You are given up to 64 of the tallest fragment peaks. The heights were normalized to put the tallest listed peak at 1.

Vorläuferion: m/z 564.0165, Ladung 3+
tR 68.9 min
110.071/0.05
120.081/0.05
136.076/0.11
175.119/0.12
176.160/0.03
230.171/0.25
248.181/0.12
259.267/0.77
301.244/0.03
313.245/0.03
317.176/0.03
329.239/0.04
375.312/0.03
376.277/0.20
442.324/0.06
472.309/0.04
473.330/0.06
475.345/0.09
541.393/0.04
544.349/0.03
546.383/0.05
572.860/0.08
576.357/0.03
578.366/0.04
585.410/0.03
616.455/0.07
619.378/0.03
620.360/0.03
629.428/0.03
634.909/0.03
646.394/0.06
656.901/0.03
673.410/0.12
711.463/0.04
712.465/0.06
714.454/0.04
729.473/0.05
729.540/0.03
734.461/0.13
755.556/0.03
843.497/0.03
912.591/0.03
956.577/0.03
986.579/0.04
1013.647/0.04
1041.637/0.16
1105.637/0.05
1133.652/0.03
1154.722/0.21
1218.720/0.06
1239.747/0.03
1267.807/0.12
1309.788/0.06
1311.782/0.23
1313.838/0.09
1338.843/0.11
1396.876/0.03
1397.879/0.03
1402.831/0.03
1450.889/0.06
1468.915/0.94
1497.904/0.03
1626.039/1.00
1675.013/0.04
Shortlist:
  [TMT6plex]-M[Oxidation]K[TMT6plex]IEELIAIR | 0.90
Precursor error: +0.7 ppm
Intensity explained: 23%
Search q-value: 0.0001
Protein: N-acetyldiaminopimelate deacetylase (ykuR, O34916)
Position in protein: 1-10
Species: Bacillus subtilis
Residues the ladder does not order: I7-A8
Peak identities:
175.119  y1
230.171  cleaved tag
585.410  y5
714.454  y6
734.461  b2
843.497  y7
912.591  b4-CH4SO
956.577  y8
1041.637  b5-CH4SO
1105.637  b5
1154.722  b6-CH4SO
1218.720  b6
1267.807  b7-CH4SO
1313.838  y9
1338.843  b8-CH4SO
1402.831  b8
1497.904  b9-H2O

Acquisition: The biological source of the sample is Bacillus subtilis PY79. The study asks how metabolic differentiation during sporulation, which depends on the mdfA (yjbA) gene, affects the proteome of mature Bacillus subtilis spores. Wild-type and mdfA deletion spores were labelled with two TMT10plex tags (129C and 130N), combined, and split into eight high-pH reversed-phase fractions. Recorded for this sample: strain: PY79; material: mature spores; extract: high pH reversed-phase peptide fraction; fraction: 6. Enzyme used for proteolysis: trypsin. These spectra were measured on Orbitrap Fusion.